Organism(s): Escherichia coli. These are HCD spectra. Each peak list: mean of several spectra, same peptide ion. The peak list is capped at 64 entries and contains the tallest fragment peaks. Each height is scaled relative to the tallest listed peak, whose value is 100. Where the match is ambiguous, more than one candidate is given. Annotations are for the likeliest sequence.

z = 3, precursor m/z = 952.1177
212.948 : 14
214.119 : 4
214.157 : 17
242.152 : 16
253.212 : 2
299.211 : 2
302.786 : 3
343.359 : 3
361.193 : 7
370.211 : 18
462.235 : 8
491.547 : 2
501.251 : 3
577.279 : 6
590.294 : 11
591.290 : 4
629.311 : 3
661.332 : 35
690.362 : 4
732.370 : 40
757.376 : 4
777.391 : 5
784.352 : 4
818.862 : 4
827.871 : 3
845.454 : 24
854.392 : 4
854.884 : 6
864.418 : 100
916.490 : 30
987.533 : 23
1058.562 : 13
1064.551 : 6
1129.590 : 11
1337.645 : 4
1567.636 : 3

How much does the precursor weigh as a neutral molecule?
2853.331 Da [(m/z − 1.00728) × 3].

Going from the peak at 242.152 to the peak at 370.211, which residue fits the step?
Gap: 128.059 | Match: glutamine (Q) | Residue mass: 128.059

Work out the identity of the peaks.
214.119: AAA internal
214.157: a2
242.152: b2
361.193: y3
370.211: b3
462.235: y4
501.251: b4
590.294: y5
591.290: y5 M+1
629.311: b5
661.332: y6
732.370: y7
757.376: b6
784.352: b13 2+
818.862: b14-H2O 2+
827.871: b14 2+
845.454: y8
854.392: b15-H2O 2+
854.884: b15-NH3 2+
916.490: y9
987.533: y10
1058.562: y11
1129.590: y12
1337.645: b11

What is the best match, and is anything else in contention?
[Carbamidomethyl]-LAQMQQLSHQDDDSAAAAALAAQTGER
Conf.: 98%